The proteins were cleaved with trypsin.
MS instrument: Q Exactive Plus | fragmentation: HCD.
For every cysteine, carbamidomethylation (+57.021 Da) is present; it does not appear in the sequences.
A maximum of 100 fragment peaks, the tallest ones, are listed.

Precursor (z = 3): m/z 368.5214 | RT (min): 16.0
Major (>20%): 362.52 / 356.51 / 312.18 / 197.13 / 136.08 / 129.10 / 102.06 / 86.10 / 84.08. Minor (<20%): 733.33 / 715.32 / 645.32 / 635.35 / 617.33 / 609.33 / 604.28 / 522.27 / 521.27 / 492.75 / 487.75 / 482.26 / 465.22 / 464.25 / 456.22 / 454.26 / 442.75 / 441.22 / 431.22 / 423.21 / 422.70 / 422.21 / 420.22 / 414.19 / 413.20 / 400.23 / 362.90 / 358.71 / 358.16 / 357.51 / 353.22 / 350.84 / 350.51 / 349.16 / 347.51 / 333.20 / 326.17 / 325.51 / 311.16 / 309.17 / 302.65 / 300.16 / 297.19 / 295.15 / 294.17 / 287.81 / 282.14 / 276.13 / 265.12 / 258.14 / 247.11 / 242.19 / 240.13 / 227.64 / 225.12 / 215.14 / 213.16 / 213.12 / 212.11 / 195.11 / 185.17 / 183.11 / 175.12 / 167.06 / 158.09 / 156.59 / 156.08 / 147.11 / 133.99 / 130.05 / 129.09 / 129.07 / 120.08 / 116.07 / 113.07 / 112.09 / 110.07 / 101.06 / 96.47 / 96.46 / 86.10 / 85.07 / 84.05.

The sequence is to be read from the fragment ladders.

The precursor appears at m/z 368.5214 with charge 3+; its neutral mass is 1102.542 Da.

Starting from water plus a proton (19.018), the y series reads from the C-terminus:
y1 175.12: +156.10 = R
y2 312.18: +137.06 = H
y3 441.22: +129.04 = E
y4 604.28: +163.06 = Y
y5 733.33: +129.05 = E
From the end of the y ladder to the whole peptide (MH+): 370.22 = an open gap

From these steps alone: {370.22}EYEHR.

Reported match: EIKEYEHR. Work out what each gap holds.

Gap 370.22 -> EIK (370.222)
Whole peptide: calculated 1102.541 Da, measured 1102.542.

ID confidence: very strong, 99%
Ions assigned: precursor-H2O^3+ (362.52) | a1 (102.06) | y2 (312.18) | Y immonium (136.08) | L/I immonium (86.10) | K-NH3 immonium (84.08) | y1 (175.12) | y6^2+ (431.22) | y2^2+ (156.59) | E-H2O immonium (84.05) | b4-H2O (482.26) | a2 (215.14) | y3 (441.22) | y5-H2O^2+ (358.16) | H immonium (110.07) | y3-H2O (423.21) | y1-NH3 (158.09) | b5-H2O (645.32) | y6-NH3^2+ (422.70) | y4^2+ (302.65) | y5 (733.33) | y4 (604.28) | y7^3+ (325.51) | y3-H2O^2+ (212.11) | b3-H2O (353.22) | internal KE-H2O (240.13) | R-NH3 immonium (112.09) | y6-H2O^2+ (422.21) | b7^2+ (465.22) | b2-H2O (225.12) | internal IK (242.19) | internal KE (258.14) | b7-H2O^2+ (456.22) | y7^2+ (487.75) | y2-NH3 (295.15) | y6^3+ (287.81) | y5-H2O (715.32) | y2-H2O (294.17)